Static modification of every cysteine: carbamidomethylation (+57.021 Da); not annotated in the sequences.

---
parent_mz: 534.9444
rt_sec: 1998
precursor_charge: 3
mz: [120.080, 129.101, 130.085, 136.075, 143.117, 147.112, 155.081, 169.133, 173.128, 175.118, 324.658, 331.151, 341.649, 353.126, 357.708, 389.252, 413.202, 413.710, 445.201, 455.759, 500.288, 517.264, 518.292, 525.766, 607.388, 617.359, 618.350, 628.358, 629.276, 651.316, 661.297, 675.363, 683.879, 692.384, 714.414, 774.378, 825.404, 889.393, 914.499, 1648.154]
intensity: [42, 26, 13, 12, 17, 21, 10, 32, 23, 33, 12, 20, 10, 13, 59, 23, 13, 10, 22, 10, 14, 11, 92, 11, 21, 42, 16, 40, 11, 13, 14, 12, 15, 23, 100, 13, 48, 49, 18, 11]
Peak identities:
175.118 → y1
389.252 → y3
518.292 → y4
617.359 → y5
714.414 → y6
357.708 → y6++
661.297 → b5
331.151 → b5++
774.378 → b6
889.393 → b7
445.201 → b7++
500.288 → y4-H2O
825.404 → b7-CH4SO
Candidate: LM[+15.9949]REDLDPVETIR
Estimated confidence: 0.99
Other possibilities: none
Molecular formula: C67H115N19O24S
Monoisotopic mass: 1601.8083 Da
Precursor error: +1.9 ppm
Matched intensity: 53%
Bonds covered: 7 of 12
Source protein: PHD-type domain-containing protein (athp-1, Q18605)
Residues: 474-486
Residues the ladder does not order: L1-D5, T11-I12

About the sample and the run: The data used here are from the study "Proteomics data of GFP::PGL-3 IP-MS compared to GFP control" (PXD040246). This one is from Caenorhabditis elegans. Immunoprecipitation-mass spectrometry was used to identify protein components of PGL granules in heat-stressed Caenorhabditis elegans embryos. GFP::PGL-3 was pulled down with GFP-Trap beads from extracts of embryos grown at 26 °C and compared with a GFP-only control pull-down. Conditions of this sample: material: embryos; treatment: heat stress (26 °C); extract: GFP-Trap immunoprecipitation. Proteins were cut into peptides with trypsin. The peptide ions were fragmented by HCD; the mass spectrometer was Orbitrap Exploris 480.